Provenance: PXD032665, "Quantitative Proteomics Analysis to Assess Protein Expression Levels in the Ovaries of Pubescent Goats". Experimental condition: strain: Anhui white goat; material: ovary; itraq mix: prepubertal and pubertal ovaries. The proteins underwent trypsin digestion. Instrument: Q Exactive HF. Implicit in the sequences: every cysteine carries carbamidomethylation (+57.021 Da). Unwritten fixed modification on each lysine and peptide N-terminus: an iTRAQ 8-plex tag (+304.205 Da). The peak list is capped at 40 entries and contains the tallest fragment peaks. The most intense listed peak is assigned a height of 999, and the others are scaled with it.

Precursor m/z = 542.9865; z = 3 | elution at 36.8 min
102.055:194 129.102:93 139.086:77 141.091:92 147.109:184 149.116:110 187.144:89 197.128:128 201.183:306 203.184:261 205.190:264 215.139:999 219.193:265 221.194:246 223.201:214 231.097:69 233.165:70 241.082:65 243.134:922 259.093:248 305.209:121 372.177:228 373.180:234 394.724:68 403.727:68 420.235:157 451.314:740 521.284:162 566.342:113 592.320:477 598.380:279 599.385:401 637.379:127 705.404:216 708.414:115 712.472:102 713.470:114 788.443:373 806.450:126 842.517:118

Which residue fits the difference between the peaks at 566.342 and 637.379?
The gap is 71.037, which matches alanine (A), residue mass 71.037.

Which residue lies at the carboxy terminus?
Lysine, written K.

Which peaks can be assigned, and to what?
y1 +K 451.314, y2 +D 566.342, y3 +A 637.379, y4 +A 708.414, b1 +D 420.235, b2 +T 521.284, b3 +A 592.320, b4 +L 705.404, b5 +T 806.450, b5-18 788.443, cleaved tag 305.209

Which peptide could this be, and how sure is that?
DTALTIAADK
Certainty: confident, 99%
Close rivals: none found

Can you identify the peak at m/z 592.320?
m/z 592.320 = b3; the first 3 residues (DTA), charge 1+.

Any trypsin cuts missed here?
No.